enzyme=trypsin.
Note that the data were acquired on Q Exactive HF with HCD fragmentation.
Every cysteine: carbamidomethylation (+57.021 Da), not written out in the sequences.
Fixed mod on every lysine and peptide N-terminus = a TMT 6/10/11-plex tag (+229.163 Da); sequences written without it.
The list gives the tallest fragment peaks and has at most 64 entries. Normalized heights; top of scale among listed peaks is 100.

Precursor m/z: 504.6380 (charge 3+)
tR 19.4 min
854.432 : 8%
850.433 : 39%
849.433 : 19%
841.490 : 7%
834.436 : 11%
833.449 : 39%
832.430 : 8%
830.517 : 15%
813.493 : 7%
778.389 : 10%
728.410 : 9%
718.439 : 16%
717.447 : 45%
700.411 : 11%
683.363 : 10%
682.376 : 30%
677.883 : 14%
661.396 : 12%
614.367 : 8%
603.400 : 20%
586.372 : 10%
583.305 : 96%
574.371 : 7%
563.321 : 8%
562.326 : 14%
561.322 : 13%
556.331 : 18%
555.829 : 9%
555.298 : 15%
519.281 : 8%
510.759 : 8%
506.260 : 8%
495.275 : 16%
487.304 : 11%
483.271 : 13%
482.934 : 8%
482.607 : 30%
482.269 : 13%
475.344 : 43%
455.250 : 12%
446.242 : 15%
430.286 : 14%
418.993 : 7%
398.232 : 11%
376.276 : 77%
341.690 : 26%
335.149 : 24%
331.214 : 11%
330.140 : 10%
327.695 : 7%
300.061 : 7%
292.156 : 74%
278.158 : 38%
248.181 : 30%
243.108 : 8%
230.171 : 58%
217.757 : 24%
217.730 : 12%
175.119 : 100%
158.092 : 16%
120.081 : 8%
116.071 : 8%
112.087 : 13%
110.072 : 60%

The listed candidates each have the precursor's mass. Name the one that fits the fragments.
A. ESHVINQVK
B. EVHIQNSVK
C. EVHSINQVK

Choice A, ESHVINQVK. In terms of matched b and y ions, the counts are 12 for A, 3 for B and 10 for C.

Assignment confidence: very high
Peak identities: imm(H) at 110.072, intact tag at 230.171, internal NQ at 243.108, b3++ at 292.156, a1 at 331.214, b4++ at 341.690, y1 at 376.276, b5++ at 398.232, b2 at 446.242, b6++ at 455.250, y2 at 475.344, b7++ at 519.281, b3 at 583.305, y3-NH3 at 586.372, y3 at 603.400, b4 at 682.376, y4-NH3 at 700.411, y4 at 717.447